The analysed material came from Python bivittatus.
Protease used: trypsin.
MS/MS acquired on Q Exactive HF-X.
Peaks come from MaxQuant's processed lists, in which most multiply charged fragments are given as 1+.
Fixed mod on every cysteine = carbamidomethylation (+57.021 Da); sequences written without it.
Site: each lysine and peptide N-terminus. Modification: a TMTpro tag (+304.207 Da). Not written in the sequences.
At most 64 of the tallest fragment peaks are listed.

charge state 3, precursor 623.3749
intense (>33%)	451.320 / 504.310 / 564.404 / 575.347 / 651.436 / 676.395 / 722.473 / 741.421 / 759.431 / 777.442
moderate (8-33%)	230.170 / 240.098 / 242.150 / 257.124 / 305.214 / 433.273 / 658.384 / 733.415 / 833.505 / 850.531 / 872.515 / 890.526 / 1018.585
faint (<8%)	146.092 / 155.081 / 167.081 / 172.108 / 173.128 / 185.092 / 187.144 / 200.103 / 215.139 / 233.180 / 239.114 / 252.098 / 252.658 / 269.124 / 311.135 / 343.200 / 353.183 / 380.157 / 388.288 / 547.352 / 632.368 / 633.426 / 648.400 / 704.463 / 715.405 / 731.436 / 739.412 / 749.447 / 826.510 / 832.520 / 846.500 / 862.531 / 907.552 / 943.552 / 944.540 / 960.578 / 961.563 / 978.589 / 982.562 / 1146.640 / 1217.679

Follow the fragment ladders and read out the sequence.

Since the precursor at m/z 623.3749 has charge 3+, its neutral mass is 1867.103 Da.

Here is the y series, read from the C-terminus and starting from water plus a proton (19.018):
y1 451.320: +432.302 = K(+304.21)
y2 564.404: +113.084 = L/I
y3 651.436: +87.032 = S
y4 722.473: +71.037 = A
y5 850.531: +128.058 = Q
y6 978.589: +128.058 = Q
From the last y ion to the intact peptide (MH+): 889.52 = an unassigned stretch

b ions: N-terminus first, starting mass one proton (1.007):
b1 433.273: +432.266 = Q with the terminal +304.21
b2 504.310: +71.037 = A
b3 575.347: +71.037 = A
b4 676.395: +101.048 = T
b5 777.442: +101.047 = T
b6 890.526: +113.084 = L/I
b7 1018.585: +128.059 = Q
b8 1146.640: +128.055 = Q
b9 1217.679: +71.039 = A
Last b ion to MH+ minus water: 632.42 = an unassigned stretch

QAATTLQQASLK matches; calculated mass 1867.102 Da. Telling L from I takes more than these masses.

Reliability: high
Annotated peaks:
* 172.108 = internal-QA-28
* 187.144 = internal-TL-28
* 200.103 = internal-QA
* 215.139 = internal-TL
* 242.150 = internal-LQ
* 257.124 = internal-QQ
* 305.214 = cleaved tag
* 343.200 = internal-TLQ
* 433.273 = b1
* 451.320 = y1
* 504.310 = b2
* 547.352 = a3
* 564.404 = y2
* 575.347 = b3
* 633.426 = y3-18
* 648.400 = a4
* 651.436 = y3
* 658.384 = b4-18
* 676.395 = b4
* 704.463 = y4-18
* 722.473 = y4
* 749.447 = a5
* 759.431 = b5-18
* 777.442 = b5
* 832.520 = y5-18
* 833.505 = y5-17
* 850.531 = y5
* 862.531 = a6
* 872.515 = b6-18
* 890.526 = b6
* 960.578 = y6-18
* 961.563 = y6-17
* 978.589 = y6
* 1018.585 = b7
* 1146.640 = b8
* 1217.679 = b9